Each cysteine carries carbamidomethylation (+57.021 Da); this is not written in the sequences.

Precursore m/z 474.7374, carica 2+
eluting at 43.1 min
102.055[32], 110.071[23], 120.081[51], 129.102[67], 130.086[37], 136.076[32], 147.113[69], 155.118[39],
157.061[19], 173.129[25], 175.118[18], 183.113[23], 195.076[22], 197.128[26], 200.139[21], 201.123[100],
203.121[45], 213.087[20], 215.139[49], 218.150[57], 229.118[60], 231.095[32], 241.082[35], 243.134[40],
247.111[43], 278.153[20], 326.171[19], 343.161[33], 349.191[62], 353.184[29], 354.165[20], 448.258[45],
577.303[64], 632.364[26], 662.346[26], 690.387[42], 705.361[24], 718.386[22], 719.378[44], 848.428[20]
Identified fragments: [(147.113, "y1"), (218.150, "y2"), (349.191, "y3"), (448.258, "y4"), (577.303, "y5"), (690.387, "y6"), (129.102, "y1-H2O"), (130.086, "y1-NH3"), (200.139, "y2-H2O"), (201.123, "y2-NH3"), (241.082, "b2-H2O"), (354.165, "b3-H2O"), (102.055, "a1"), (231.095, "a2"), (215.139, "internal EI-CO"), (229.118, "internal EV"), (243.134, "internal EI")]
Candidate peptides: {"EEIEVMAK": 0.99}
Modified residues: none; Chemical formula: C40H69N9O15S; Precursor mass error: -3.3 ppm; Intensity explained: 56%; Bonds covered: 6 of 7; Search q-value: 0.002; Source protein: CAAX prenyl protease 1 homolog (ZMPSTE24, O75844); Location: 236-243; Precursor neutral mass: 947.460 Da

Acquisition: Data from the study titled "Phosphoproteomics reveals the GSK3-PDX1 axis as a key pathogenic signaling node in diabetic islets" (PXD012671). Organisms in this study: Homo sapiens and Mus musculus. The study maps proteome and phosphoproteome remodeling in pancreatic islets of obese diabetic mice versus controls and in human islets chronically exposed to high glucose, to identify signaling nodes such as GSK3-PDX1 that control insulin secretion. Only one human islet run is present here. Sample details: material: pancreatic islets. Digestion enzyme: trypsin. Spectra were recorded on Q Exactive using HCD fragmentation.